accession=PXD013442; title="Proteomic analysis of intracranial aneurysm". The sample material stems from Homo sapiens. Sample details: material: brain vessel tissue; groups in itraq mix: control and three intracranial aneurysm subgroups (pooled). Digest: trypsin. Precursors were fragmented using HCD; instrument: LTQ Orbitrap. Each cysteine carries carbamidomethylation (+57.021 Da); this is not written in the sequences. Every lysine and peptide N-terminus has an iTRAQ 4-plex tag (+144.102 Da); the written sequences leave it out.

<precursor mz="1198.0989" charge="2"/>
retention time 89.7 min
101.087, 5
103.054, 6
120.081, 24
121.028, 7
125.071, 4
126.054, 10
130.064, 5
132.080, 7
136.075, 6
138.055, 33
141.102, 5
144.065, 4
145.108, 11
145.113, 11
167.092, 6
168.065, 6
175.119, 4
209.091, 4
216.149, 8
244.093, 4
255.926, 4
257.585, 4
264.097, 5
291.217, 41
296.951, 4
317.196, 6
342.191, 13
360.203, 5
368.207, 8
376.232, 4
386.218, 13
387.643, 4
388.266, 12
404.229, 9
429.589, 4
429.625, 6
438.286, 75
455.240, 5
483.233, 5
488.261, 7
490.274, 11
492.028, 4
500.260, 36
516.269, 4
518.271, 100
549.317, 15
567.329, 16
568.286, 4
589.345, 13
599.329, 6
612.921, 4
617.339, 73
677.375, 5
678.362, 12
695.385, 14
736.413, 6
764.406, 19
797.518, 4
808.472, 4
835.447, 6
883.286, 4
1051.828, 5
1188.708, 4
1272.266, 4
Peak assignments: 291.22 = y1 +K; 438.29 = y2 +F; 567.33 = y3 +E; 695.39 = y4 +Q; 808.47 = y5 +I; 216.15 = b1 +A; 317.20 = b2 +T; 404.23 = b3 +S; 518.27 = b4 +N; 617.34 = b5 +V; 764.41 = b6 +F; 835.45 = b7 +A; 549.32 = y3-H2O; 677.38 = y4-H2O; 678.36 = y4-NH3; 386.22 = b3-H2O; 500.26 = b4-H2O; 599.33 = b5-H2O; 376.23 = a3; 490.27 = a4; 589.35 = a5; 736.41 = a6; 244.09 = int DQ; 120.08 = imm F
Candidate: ATSNVFAM(ox)FDQSQIQEFK (high, 99%)
Mods: oxidation on M8 | Theoretical neutral mass: 2394.1769 Da | Precursor error: +2.6 ppm | Observed mass: 2394.183 Da